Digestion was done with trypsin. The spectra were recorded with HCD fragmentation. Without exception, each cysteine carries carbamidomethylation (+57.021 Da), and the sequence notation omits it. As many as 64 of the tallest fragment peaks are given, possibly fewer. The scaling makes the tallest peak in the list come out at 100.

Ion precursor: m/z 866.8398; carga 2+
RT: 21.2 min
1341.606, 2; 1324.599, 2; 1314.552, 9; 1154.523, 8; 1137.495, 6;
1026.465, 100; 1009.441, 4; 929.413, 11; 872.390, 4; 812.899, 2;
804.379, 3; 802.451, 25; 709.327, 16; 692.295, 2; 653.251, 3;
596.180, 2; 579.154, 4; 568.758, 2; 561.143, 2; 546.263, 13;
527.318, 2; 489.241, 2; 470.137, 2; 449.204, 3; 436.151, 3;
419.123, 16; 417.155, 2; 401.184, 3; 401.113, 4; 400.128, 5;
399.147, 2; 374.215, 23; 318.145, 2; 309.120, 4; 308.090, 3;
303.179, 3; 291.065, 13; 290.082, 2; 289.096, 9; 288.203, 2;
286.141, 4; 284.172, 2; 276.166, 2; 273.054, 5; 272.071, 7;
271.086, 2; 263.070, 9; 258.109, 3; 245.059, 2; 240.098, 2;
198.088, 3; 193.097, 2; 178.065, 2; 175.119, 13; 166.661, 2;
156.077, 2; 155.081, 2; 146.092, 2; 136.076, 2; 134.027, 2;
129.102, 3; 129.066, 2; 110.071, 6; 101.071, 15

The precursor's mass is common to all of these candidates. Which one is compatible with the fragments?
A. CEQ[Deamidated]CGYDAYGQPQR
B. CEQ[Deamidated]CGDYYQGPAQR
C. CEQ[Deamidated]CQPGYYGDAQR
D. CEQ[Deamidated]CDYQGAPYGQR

C; CEQ[Deamidated]CQPGYYGDAQR.

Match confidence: 99%
Ions assigned: 175.119 -> y1; 303.179 -> y2; 374.215 -> y3; 489.241 -> y4; 546.263 -> y5; 709.327 -> y6; 872.390 -> y7; 929.413 -> y8; 1026.465 -> y9; 1154.523 -> y10; 1314.552 -> y11; 290.082 -> b2; 419.123 -> b3; 579.154 -> b4; 692.295 -> y6-NH3; 1009.441 -> y9-NH3; 1137.495 -> y10-NH3; 568.758 -> y10-H2O++; 272.071 -> b2-H2O; 401.113 -> b3-H2O; 561.143 -> b4-H2O; 155.081 -> int. PG; 289.096 -> int. CQ; 318.145 -> int. PGY; 101.071 -> Imm-Q; 136.076 -> Imm-Y